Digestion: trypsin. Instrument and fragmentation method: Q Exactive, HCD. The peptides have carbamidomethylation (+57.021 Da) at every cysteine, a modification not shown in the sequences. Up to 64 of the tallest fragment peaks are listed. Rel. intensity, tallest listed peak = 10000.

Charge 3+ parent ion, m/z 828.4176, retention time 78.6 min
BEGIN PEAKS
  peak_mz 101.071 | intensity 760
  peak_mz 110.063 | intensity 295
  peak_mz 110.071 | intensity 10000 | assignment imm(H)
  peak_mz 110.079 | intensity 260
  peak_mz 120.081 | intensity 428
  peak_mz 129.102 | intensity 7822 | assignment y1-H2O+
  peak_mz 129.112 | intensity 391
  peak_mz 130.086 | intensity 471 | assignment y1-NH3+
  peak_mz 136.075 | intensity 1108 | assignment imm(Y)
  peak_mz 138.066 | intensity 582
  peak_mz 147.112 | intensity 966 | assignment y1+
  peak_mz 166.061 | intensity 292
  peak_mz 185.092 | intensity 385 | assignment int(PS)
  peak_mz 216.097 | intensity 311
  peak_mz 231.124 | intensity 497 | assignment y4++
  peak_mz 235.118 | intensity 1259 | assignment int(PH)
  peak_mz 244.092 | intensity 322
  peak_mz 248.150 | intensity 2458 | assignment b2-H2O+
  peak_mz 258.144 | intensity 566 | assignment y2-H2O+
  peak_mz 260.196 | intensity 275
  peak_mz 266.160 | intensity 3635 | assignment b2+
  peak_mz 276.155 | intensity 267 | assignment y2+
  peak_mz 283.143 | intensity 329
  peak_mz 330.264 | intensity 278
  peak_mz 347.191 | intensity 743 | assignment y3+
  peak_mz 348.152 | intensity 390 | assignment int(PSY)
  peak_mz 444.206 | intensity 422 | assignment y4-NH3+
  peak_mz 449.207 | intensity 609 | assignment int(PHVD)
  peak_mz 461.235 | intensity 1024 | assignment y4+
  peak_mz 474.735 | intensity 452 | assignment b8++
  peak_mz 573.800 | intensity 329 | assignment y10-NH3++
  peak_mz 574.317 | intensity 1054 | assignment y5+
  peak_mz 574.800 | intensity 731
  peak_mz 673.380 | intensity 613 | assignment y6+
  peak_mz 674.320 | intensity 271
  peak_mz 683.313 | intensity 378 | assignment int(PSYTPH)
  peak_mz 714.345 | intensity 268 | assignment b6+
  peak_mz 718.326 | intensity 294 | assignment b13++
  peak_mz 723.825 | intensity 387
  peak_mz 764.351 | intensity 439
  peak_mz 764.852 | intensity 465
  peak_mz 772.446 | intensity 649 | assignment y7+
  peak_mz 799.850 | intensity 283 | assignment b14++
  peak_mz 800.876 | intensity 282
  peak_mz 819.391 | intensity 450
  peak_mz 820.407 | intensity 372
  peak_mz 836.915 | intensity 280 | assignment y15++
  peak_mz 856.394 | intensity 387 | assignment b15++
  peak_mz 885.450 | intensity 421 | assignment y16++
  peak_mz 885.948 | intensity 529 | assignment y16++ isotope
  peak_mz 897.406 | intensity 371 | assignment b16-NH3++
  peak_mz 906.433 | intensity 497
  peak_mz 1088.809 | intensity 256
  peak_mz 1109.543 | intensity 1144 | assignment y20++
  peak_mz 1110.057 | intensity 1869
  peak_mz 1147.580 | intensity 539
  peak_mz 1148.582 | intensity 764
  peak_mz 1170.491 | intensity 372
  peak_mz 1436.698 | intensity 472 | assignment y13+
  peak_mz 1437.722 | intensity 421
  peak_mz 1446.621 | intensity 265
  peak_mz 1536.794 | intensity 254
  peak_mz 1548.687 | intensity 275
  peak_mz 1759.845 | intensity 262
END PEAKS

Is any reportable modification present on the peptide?
No, nothing to report.

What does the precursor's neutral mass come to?
Using (m/z − 1.00728) × 3, the mass is 2482.231 Da.

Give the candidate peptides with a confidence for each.
1. HKPSYTPHVDTGDYIVVINAEK	0.99

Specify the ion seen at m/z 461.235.
m/z 461.235, ion y4+, the last 4 residues (NAEK), charge 1+.

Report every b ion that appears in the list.
b2, b6, b8, b13, b14 and b15.

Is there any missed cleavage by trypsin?
No missed sites.

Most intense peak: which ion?
At m/z 110.071 the ion is imm(H), which denotes the immonium ion of histidine.